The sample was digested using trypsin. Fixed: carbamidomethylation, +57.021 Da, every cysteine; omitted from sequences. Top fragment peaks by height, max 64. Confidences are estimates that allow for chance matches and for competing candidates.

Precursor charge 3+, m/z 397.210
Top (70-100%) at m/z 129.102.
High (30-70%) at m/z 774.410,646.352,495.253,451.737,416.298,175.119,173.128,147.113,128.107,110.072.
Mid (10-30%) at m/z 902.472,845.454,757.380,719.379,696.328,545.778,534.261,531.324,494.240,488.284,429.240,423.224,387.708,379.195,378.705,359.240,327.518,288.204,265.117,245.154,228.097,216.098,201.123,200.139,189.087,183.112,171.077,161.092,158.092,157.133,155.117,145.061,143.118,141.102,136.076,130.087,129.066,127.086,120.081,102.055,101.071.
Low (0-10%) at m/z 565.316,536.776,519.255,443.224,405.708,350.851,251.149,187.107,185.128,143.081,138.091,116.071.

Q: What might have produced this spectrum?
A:
  VTSGAQDDLRK (0.99)

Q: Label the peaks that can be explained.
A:
  101.071 imm. Q
  129.066 int(GA)
  129.102 y1-H2O
  130.087 y1-NH3
  145.061 int(SG)
  147.113 y1
  161.092 int(TS-CO)
  171.077 int(TS-H2O)
  173.128 a2
  183.112 b2-H2O
  189.087 int(TS)
  200.139 y3-NH3 2+
  201.123 b2
  216.098 int(SGA)
  378.705 y6-H2O 2+
  379.195 y6-NH3 2+
  387.708 y6 2+
  416.298 y3
  423.224 y7 2+
  443.224 y8-NH3 2+
  451.737 y8 2+
  495.253 y9 2+
  531.324 y4
  536.776 y10-H2O 2+
  545.778 y10 2+
  646.352 y5
  757.380 y6-NH3
  774.410 y6
  845.454 y7
  902.472 y8

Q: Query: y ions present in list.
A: y1, y3, y4, y5, y6, y7, y8, y9 and y10.

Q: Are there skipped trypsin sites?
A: 1; cleavage was missed after R10.

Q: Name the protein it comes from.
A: Mitochondrial inner membrane m-AAA protease component paraplegin (Spg7, Q3ULF4), residues 643 to 653.

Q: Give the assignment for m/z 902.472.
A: The identity of the m/z 902.472 peak is y8: the last 8 residues (GAQDDLRK), charge 1+.